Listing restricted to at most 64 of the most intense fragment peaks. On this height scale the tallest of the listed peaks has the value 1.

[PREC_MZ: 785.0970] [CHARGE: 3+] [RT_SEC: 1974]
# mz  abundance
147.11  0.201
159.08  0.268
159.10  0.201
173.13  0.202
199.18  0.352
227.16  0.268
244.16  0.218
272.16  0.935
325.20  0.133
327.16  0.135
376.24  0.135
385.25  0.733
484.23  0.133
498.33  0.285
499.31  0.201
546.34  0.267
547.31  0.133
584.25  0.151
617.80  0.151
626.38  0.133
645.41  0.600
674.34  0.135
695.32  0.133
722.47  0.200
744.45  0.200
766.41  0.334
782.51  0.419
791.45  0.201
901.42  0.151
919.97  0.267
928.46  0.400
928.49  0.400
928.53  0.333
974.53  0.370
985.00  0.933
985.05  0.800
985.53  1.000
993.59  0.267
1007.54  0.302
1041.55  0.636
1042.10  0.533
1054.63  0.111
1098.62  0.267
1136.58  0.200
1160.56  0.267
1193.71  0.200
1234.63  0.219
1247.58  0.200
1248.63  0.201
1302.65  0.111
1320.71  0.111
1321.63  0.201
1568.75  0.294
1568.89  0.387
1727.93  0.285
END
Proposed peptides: {"SAIIIQRPNISWDDVVGLSAAK": "good"}
Mods: none
Chemical formula: C105H173N29O32
Calculated mass: 2352.2801 Da
Precursor mass error: -4.7 ppm
Explained intensity: 43%
Bond coverage: 11 of 21
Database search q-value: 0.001
Stretches of unproven order: S1-A2, P8-N9, I10-S11, D13-V15, V16-A21
Fragment ions:
y1: 147.11
y7: 645.41
y10: 974.53
y16: 1727.93
y17 2+: 928.49
y18 2+: 985.05
y19 2+: 1041.55
b2: 159.08
b3: 272.16
b4: 385.25
b5: 498.33
b6: 626.38
b7: 782.51
b9: 993.59
b11: 1193.71
y17-NH3 2+: 919.97
a3: 244.16
immonium W: 159.10

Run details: The sample derives from Opisthorchis viverrini. The study characterises the proteome of the larger extracellular vesicles (microvesicles pelleting at 15,000 g) released by the liver fluke Opisthorchis viverrini. Vesicles were split into surface-exposed peptides, luminal cargo and membrane-associated proteins, and each fraction was analysed by LC-MS/MS. Proteins were proteolysed with trypsin. Source instrument: TripleTOF 6600.